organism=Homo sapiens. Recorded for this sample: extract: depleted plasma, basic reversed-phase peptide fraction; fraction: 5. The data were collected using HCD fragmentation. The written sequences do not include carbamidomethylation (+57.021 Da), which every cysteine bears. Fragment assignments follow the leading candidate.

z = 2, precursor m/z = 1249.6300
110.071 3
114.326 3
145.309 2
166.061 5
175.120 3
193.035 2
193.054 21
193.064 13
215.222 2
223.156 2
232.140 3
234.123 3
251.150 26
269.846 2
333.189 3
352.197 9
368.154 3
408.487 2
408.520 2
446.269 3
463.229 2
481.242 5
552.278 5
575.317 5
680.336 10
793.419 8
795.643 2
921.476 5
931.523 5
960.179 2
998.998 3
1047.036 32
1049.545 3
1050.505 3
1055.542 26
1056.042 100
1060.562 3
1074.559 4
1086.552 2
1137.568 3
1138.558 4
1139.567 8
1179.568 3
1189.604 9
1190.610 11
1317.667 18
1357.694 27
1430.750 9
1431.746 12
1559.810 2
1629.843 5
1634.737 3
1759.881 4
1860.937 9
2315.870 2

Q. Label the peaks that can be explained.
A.
175.120 y1
232.140 y2
333.189 y3
446.269 y4
575.317 y5
931.523 y9
1060.562 y10
1189.604 y11
1317.667 y12
1430.750 y13
1629.843 y15
998.998 y18^2
1055.542 y19^2
1047.036 y19-NH3^2
1050.505 b9-H2O
352.197 int. LHT
368.154 int. HTE
481.242 int. LHTE
110.071 immonium H
1190.610 y11+i
1431.746 y13+i

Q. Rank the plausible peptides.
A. EMKLHTEAQIQEEGTVVELTGR, 99%

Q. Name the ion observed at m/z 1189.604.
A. What appears at m/z 1189.604 is y11, namely the last 11 residues (EEGTVVELTGR), charge 1+.